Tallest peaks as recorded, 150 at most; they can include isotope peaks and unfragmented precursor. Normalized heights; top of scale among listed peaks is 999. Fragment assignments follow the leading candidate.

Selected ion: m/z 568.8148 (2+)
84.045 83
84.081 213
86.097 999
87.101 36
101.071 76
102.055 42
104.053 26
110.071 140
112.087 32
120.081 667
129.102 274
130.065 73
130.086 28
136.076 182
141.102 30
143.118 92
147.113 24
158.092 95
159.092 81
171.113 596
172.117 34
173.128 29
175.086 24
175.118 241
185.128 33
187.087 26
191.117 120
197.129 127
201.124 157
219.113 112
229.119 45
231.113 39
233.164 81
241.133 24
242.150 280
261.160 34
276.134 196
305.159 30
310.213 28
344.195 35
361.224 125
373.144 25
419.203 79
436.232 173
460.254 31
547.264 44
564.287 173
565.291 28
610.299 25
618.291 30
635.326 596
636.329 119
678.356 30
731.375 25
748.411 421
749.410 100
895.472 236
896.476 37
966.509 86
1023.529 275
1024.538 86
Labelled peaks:
- 84.045: imm. Q-NH3
- 86.097: imm. L/I
- 87.101: imm. L/I isotope
- 101.071: imm. Q
- 112.087: imm. R-NH3
- 120.081: imm. F
- 143.118: a2
- 158.092: y1-NH3
- 171.113: b2
- 172.117: b2 isotope
- 175.118: y1
- 185.128: LA internal
- 191.117: AF-CO internal
- 219.113: AF internal
- 233.164: FL-CO internal
- 242.150: b3
- 261.160: FL internal
- 276.134: GAF internal
- 305.159: y2-NH3
- 419.203: y4-NH3
- 436.232: y4
- 460.254: FLAQ internal
- 547.264: y5-NH3
- 564.287: y5
- 565.291: y5 isotope
- 618.291: y6-NH3
- 635.326: y6
- 636.329: y6 isotope
- 731.375: y7-NH3
- 748.411: y7
- 749.410: y7 isotope
- 895.472: y8
- 896.476: y8 isotope
- 966.509: y9
- 1023.529: y10
- 1024.538: y10 isotope
Leading candidate: IGAFLAQGGFR, 99%
Precursor mass error: +1.1 ppm; From protein: Phosphate acyltransferase (plsX, A0A1I7NE80); Location: 266-276

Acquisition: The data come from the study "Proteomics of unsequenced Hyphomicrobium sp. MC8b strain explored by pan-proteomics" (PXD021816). The sample originates from Hyphomicrobium sp. MC8b. Experimental condition: strain: MC8b; material: cells; medium: mineral minimal medium; time: exponential phase; genome: PRJEB40967. The peptides result from digestion with trypsin. Instrument = Q Exactive HF.